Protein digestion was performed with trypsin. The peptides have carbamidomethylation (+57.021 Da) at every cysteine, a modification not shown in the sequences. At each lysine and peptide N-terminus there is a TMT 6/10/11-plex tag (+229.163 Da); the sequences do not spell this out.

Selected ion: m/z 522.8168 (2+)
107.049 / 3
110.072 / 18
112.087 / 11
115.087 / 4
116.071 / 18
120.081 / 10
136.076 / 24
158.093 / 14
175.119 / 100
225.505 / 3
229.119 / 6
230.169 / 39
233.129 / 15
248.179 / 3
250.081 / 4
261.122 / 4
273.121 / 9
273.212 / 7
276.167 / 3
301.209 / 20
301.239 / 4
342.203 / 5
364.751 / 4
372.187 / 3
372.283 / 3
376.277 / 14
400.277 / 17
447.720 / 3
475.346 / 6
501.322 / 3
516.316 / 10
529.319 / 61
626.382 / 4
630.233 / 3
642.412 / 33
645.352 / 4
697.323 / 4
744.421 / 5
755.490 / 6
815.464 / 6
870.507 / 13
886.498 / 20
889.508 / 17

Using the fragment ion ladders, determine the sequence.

With a charge of 2+, the precursor at m/z 522.8168 amounts to 1043.619 Da as a neutral molecule.

y ladder, read from the C-terminal end, beginning with water plus a proton (19.018):
y1 175.119: +156.101 = R
y? 516.316: +341.197 = a gap, left open
y? 645.352: +129.036 = E
y? 744.421: +99.069 = V
From the last y ion to the intact peptide (MH+): 300.21 = A with the terminal +229.16

The b ladder begins at 1.007 (a proton) and is read from the N-terminus:
b1 301.209: +300.202 = A with the terminal +229.16
b2 400.277: +99.068 = V
b3 529.319: +129.042 = E
b4 642.412: +113.093 = L/I
b5 755.490: +113.078 = L/I
b6 870.507: +115.017 = D
MH+ - H2O - last b ion: 156.11 = R

With a calculated mass of 1043.618 Da, AVELLDR is the matched peptide. Note that the steps do not separate L from I.

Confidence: highly likely, 95%
Matched peaks:
175.12: y1
516.32: y4
645.35: y5
744.42: y6
301.21: b1
400.28: b2
529.32: b3
642.41: b4
755.49: b5
870.51: b6
158.09: y1-NH3
273.12: y2-NH3
273.21: a1
372.28: a2
501.32: a3
229.12: internal VE
342.20: internal VEL
112.09: immonium R-NH3
230.17: cleaved tag